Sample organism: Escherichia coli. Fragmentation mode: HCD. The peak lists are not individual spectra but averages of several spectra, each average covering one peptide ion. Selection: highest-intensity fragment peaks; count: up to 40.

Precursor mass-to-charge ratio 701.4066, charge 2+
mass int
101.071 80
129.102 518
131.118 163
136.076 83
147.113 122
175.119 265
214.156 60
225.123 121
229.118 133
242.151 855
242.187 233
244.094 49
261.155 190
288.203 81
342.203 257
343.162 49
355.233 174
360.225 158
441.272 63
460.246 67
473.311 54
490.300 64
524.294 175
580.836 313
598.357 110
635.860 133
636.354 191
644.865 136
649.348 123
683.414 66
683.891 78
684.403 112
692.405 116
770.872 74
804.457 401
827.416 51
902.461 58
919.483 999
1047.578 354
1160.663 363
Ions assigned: [(175.119, "y1"), (288.203, "y2"), (490.300, "y4"), (804.457, "y7"), (919.483, "y8"), (460.246, "y8^2"), (1047.578, "y9"), (524.294, "y9^2"), (1160.663, "y10"), (580.836, "y10^2"), (644.865, "y11^2"), (242.151, "b2"), (355.233, "b3"), (598.357, "b5"), (902.461, "y8-NH3"), (635.860, "y11-H2O^2"), (636.354, "y11-NH3^2"), (225.123, "b2-NH3"), (214.156, "a2"), (692.405, "prec-H2O^2"), (242.187, "int LK"), (101.071, "Imm-Q")]
Possible sequences: {"IQLKN[Deamidated]GKETTLR": "99%"}
Mods: deamidation on N5
Elemental formula: C60H108N18O20
Calculated monoisotopic mass: 1400.7987 Da
Explained intensity: 70%
Cleavages seen: 8 of 11
Protein match: Malate synthase G (glcB, P37330)
Organism: Escherichia coli
Residues whose order the peaks leave open: G6-E8